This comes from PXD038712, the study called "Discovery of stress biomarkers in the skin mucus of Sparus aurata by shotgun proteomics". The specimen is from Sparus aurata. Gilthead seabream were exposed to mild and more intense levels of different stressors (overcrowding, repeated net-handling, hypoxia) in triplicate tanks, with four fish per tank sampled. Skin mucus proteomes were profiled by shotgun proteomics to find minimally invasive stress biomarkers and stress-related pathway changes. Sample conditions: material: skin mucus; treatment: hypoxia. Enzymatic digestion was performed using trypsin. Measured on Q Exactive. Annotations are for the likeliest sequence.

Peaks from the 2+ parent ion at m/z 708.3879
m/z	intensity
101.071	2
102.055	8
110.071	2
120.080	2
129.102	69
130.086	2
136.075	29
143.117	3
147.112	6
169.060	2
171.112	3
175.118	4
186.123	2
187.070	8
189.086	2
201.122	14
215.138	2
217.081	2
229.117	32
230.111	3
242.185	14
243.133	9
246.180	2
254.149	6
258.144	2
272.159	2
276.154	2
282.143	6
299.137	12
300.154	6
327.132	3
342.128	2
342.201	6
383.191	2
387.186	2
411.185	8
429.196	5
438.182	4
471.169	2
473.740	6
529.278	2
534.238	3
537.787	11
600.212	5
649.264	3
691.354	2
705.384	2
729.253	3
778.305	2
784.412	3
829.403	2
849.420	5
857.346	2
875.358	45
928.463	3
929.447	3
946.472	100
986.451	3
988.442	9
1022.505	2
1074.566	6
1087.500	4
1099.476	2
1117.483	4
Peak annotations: y1+ at 175.118 | y6+ at 691.354 | y8+ at 849.420 | y9+ at 946.472 | y9++ at 473.740 | y10+ at 1074.566 | y10++ at 537.787 | b2+ at 229.117 | b3+ at 342.201 | y9-H2O+ at 928.463 | y9-NH3+ at 929.447 | y10-NH3++ at 529.278 | a2+ at 201.122 | internal-GTV at 258.144
Call: DLLKPGTVNAMTR
P(correct): 0.99
Modifications: none
Chemical formula: C60H106N18O19S
Share of listed intensity explained: 37%
Bonds covered: 6 of 12
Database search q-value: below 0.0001
Organism: Sparus aurata
Neutral mass: 1414.761 Da
Order not shown by the fragments: D1-L2, G6-T7, V8-T12
Likely interfering peptide: EGLELPEDEEEK/2 at m/z 708.82, with y1+ at 147.112 | b2+ at 187.070 | y2+ at 276.154 | b3+ at 300.154 | b4+ at 429.196 | y4+ at 534.238 | y5+ at 649.264 | y6+ at 778.305 | y7+ at 875.358 | y8+ at 988.442 | y9+ at 1117.483